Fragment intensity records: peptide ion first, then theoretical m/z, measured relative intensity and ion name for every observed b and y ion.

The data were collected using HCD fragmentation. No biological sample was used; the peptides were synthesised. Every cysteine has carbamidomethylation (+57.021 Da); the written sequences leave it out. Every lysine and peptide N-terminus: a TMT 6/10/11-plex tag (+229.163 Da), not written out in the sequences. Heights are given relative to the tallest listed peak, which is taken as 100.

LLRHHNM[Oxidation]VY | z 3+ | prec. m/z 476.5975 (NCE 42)
500.804: 100 b6++; 443.782: 91 b5++; 375.253: 44 b4++; 612.439: 34 b3;
343.254: 29 b1; 182.081: 26 y1; 306.723: 21 b3++; 456.338: 18 b2;
749.498: 9 b4; 574.321: 3 b7++; 1000.600: 3 b6; 281.150: 2 y2;
886.557: 2 b5

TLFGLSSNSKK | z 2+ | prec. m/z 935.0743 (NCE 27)
1108.673: 100 y6; 376.276: 95 y1; 444.302: 86 b2; 591.370: 85 b3;
1278.778: 82 y8; 761.476: 81 b5; 648.392: 63 b4; 331.218: 56 b1;
848.508: 56 b6; 769.969: 44 y10++; 1021.641: 44 y5; 1425.847: 37 y9;
1493.873: 34 b10; 554.840: 33 y6++; 820.566: 32 y3

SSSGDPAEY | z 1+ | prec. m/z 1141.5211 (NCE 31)
663.315: 100 b5; 960.447: 12 b8; 831.405: 7 b7; 317.202: 4 b1;
404.234: 4 b2; 548.288: 4 b4; 479.214: 3 y4; 491.266: 3 b3;
760.367: 2 b6

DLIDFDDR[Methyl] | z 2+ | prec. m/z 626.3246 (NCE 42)
304.162: 100 y2; 189.135: 81 y1; 345.197: 54 b1; 458.281: 29 b2;
686.392: 22 b4; 566.257: 16 y4; 571.365: 9 b3; 419.188: 3 y3;
681.284: 3 y5; 907.452: 3 y7; 948.488: 3 b6; 794.368: 1 y6;
833.461: 1 b5

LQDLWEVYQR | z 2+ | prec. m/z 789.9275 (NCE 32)
586.340: 100 b3; 993.515: 72 y7; 1014.546: 60 b6; 175.119: 43 y1;
343.254: 43 b1; 565.309: 37 y4; 1113.614: 37 b7; 699.424: 35 b4;
1236.601: 30 y9; 885.503: 25 b5; 471.313: 21 b2; 880.431: 18 y6;
1108.542: 17 y8; 466.241: 11 y3; 1276.677: 11 b8; 1404.736: 11 b9;
694.352: 10 y5; 303.178: 6 y2

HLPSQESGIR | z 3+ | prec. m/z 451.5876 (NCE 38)
367.229: 100 b1; 480.313: 68 b2; 175.119: 48 y1; 432.257: 30 y4;
776.390: 24 y7; 561.299: 22 y5; 689.358: 14 y6; 873.442: 10 y8;
345.224: 8 y3; 288.203: 5 y2; 664.398: 5 b4; 184.118: 4 b1++;
240.660: 4 b2++; 332.703: 3 b4++; 437.225: 3 y8++; 289.187: 2 b3++

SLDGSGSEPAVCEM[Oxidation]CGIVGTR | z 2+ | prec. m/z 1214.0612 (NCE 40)
545.313: 100 b3; 962.463: 52 b8; 317.202: 45 b1; 1130.553: 26 b10;
175.119: 25 y1; 430.286: 24 b2; 833.420: 21 b7; 746.388: 17 b6;
1229.621: 16 b11; 689.367: 14 b5; 762.393: 14 y7; 432.257: 11 y4;
333.188: 10 y3; 1059.516: 7 b9; 1389.652: 4 b12; 276.167: 3 y2;
1518.694: 3 b13; 909.428: 1 y8; 1465.660: 1 y13

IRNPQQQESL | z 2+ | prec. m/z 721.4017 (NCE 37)
612.338: 100 b8++; 547.817: 67 b7++; 483.788: 45 b6++; 655.854: 36 b9++;
219.134: 26 y2; 419.758: 22 b5++; 838.510: 21 b5; 613.398: 18 b3;
966.568: 16 b6; 132.102: 14 y1; 499.355: 14 b2; 343.254: 12 b1;
1099.549: 8 y9; 829.405: 7 y7; 1094.627: 7 b7; 710.451: 4 b4;
1223.669: 4 b8; 348.177: 2 y3; 476.235: 2 y4